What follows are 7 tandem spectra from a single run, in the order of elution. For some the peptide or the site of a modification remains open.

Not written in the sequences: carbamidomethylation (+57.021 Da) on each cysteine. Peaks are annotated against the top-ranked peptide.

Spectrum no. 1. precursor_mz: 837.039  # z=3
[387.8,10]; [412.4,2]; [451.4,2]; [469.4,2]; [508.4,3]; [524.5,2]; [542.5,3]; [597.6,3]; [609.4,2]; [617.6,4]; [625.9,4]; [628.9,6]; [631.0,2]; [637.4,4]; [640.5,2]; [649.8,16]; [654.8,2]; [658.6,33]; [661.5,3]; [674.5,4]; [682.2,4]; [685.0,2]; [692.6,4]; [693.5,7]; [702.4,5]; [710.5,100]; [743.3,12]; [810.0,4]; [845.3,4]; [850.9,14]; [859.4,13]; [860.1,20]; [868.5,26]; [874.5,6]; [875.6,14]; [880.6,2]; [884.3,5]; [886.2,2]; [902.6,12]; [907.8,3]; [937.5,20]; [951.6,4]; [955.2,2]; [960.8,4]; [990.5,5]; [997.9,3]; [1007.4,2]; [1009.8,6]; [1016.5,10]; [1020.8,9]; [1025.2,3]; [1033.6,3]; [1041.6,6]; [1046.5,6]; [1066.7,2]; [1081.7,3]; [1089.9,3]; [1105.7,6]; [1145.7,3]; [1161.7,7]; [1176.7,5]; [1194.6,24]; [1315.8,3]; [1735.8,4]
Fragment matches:
y6	661.5
y7(2+)	387.8
y9	902.6
y10	1016.5
y11	1145.7
y13	1315.8
y13(2+)	658.6
y21(2+)	1020.8
b11	937.5
b14	1194.6
b20	1735.8
b20(2+)	868.5
b7-18	508.4
b12-17	1033.6
b14-18	1176.7
b20-18(2+)	859.4
ID: GDAGPAGPKGEP(ox)GSP(ox)GENGAP(ox)GQM(ox)GPR 0.20 / GDAGPAGPKGEP(ox)GSP(ox)GENGAP(ox)GQMGP(ox)R 0.15 / another sequence or form 0.65
Observed mass: 2508.095 Da

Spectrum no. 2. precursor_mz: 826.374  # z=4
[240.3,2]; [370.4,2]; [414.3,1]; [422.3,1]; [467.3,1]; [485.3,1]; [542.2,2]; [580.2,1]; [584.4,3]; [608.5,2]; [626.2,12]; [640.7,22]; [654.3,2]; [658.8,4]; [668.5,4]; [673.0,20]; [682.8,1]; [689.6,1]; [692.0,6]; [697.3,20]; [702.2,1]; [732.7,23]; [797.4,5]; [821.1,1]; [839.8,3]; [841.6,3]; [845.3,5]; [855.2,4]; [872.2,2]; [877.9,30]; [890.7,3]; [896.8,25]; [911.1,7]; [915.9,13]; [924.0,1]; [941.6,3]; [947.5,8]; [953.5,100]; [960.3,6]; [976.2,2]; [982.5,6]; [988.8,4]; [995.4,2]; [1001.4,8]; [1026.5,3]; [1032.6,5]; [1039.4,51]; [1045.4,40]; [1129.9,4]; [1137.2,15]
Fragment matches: none
ID: no reliable match
Observed mass: 3301.467 Da

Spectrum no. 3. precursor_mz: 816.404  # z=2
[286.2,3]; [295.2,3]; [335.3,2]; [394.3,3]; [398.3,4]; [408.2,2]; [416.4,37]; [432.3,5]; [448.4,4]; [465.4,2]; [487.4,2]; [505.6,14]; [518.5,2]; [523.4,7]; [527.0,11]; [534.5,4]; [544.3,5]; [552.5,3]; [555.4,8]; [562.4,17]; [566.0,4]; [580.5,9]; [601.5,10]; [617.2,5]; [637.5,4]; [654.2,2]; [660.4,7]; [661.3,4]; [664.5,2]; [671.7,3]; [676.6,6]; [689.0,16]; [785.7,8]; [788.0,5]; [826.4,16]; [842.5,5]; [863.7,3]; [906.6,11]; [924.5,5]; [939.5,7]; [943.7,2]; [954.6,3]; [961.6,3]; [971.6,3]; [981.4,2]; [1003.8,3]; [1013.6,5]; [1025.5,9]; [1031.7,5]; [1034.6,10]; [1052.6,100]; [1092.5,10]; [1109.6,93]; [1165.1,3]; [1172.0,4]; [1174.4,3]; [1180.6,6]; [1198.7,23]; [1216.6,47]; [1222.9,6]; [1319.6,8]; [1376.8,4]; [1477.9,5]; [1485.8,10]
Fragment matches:
y4	416.4
y5	544.3
y6	601.5
y9	826.4
y10	939.5
y11	1052.6
y11(2+)	527.0
y12	1109.6
y12(2+)	555.4
y13	1222.9
y14	1319.6
y14(2+)	660.4
y15	1376.8
y15(2+)	689.0
y16	1477.9
y17(2+)	788.0
b6	523.4
b7	580.5
b10	863.7
b12	1031.7
b14	1216.6
b17	1485.8
y4-18	398.3
y11-18	1034.6
y12-17	1092.5
b4-18	295.2
b6-18	505.6
b7-18	562.4
b12-18	1013.6
b14-18	1198.7
a7	552.5
ID: GPTGPIGP(ox)P(ox)GPAGQPGDK 0.70 / another sequence or form 0.30
Observed mass: 1630.793 Da

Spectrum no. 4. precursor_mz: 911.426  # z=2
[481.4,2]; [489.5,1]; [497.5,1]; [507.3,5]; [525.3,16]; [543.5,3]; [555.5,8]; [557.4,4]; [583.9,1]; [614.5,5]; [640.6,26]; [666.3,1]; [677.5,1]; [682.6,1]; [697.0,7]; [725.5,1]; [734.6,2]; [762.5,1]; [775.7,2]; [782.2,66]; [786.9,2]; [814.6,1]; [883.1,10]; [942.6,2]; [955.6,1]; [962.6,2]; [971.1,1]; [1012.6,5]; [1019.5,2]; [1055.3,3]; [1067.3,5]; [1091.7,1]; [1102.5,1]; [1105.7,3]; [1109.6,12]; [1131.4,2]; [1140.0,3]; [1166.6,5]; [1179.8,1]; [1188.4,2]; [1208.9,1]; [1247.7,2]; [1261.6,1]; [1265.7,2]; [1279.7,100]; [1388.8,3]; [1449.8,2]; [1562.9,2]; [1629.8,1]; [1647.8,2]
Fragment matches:
y5	557.4
y6	614.5
y10	1012.6
y11	1109.6
y11(2+)	555.5
y12	1166.6
y13	1279.7
y13(2+)	640.6
y14(2+)	697.0
y15	1449.8
y16(2+)	782.2
b6	543.5
b14	1265.7
b18	1647.8
b6-18	525.3
b11-18	962.6
b14-18	1247.7
b18-18	1629.8
ID: TGTP(ox)GLP(ox)GPP(ox)GPMGPP(ox)GDR 0.65 / another sequence or form 0.35
Observed mass: 1820.837 Da

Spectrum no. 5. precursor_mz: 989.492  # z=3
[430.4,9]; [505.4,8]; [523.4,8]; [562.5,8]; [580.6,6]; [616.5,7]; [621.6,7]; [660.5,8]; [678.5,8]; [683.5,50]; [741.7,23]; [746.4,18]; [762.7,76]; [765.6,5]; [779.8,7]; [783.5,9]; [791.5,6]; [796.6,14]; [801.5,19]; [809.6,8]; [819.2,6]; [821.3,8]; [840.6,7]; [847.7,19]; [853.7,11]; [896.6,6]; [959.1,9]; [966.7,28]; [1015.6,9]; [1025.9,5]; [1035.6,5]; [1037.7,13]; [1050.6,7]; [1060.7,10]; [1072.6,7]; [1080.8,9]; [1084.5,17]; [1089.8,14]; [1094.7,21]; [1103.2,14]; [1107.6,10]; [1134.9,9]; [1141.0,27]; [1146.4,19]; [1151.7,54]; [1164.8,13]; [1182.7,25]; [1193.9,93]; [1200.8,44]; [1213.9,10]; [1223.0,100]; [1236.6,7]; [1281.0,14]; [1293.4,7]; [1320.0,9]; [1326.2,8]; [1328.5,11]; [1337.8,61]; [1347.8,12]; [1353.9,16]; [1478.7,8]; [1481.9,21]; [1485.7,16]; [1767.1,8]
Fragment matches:
y7	683.5
y8	796.6
y9	853.7
y10	966.7
y11	1037.7
y12	1094.7
y13	1151.7
y15	1337.8
y26(2+)	1193.9
y27(2+)	1223.0
b6	523.4
b7	580.6
b30(2+)	1320.0
y27-18(2+)	1213.9
b6-18	505.4
b7-18	562.5
y23(2+) or a13	1060.7
ID: GPTGPIGPP(ox)GP(ox)AGQP(ox)GDKGEGGAP(ox)GLP(ox)GIAGPR 0.30 / GPTGPIGP(ox)P(ox)GPAGQP(ox)GDKGEGGAP(ox)GLP(ox)GIAGPR 0.05 / another sequence or form 0.65
Observed mass: 2965.454 Da

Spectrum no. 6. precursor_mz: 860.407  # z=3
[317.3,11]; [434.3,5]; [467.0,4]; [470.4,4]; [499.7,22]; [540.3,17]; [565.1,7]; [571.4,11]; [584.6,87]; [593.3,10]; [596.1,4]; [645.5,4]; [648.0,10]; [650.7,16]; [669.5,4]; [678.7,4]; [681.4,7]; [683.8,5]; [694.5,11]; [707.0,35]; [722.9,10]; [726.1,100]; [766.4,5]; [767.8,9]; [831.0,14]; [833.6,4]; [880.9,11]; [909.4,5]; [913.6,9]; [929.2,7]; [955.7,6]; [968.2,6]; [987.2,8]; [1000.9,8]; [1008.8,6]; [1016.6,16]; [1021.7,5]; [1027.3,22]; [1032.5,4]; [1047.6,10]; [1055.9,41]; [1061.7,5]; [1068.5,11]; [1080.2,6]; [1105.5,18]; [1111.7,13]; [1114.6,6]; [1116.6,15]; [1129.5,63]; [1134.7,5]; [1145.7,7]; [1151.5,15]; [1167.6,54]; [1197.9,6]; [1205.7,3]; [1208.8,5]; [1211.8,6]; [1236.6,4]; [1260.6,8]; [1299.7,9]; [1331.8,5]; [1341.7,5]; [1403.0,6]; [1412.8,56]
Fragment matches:
y3	317.3
y12	1167.6
y12(2+)	584.6
y14(2+)	669.5
y15(2+)	726.1
b11	1016.6
b12	1129.5
b14	1299.7
b14(2+)	650.7
b15	1412.8
b15(2+)	707.0
b23(2+)	1068.5
ID: MGATGPMGQQGIP(ox)GIP(ox)GPP(ox)GPMGQP(ox)GK 0.30 / another sequence or form 0.70
Observed mass: 2578.199 Da

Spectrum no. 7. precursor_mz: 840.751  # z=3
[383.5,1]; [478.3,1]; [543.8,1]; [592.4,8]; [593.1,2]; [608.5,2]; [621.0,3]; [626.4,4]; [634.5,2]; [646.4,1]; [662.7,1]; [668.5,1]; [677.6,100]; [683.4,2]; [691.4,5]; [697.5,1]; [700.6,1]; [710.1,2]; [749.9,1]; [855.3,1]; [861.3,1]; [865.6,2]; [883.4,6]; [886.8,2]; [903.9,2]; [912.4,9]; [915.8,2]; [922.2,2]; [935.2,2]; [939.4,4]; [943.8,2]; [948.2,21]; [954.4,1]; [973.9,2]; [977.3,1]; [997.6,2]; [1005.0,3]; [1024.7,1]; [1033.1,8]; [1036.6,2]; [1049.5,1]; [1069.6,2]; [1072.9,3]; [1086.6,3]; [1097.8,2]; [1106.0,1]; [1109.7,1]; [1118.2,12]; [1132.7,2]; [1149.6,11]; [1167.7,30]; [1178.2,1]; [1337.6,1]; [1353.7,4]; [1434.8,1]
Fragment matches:
y6	634.5
y7	691.4
y11	1086.6
y12(2+)	592.4
y13(2+)	621.0
y14	1353.7
y14(2+)	677.6
y19(2+)	912.4
y20(2+)	948.2
y22(2+)	1033.1
y24(2+)	1118.2
b7	626.4
b10	883.4
b13	1167.7
y11-17	1069.6
b7-18	608.5
b13-18	1149.6
b21-18(2+)	935.2
ID: GDIGIGIAGENGLP(ox)GPP(ox)GPQGPP(ox)GYGK 0.65 / another sequence or form 0.35
Observed mass: 2519.231 Da

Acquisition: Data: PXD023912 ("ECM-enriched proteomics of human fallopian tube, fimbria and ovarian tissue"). Taxonomy: Homo sapiens. The study asks how the extracellular matrix differs between healthy human fimbria, the site of serous tubal intraepithelial lesions, and the proximal fallopian tube and ovary, to find matrix proteins that may help transformation and metastasis to the ovary in high-grade serous ovarian cancer. Fresh healthy tissues were enriched for the matrisome fraction and analysed by label-free proteomics. Sequential compartmental extraction to enrich ECM; urea solubilisation, reduction, alkylation, PNGaseF deglycosylation, LysC and trypsin digestion, C18 desalting; LC-MS/MS on Q Exactive. Experimental condition: material: ovary; clinical group: healthy; extract: ECM-enriched fraction. Protein digestion was performed with trypsin. The instrument used was Q Exactive. The fragment scans are low resolution (about ±0.5 m/z).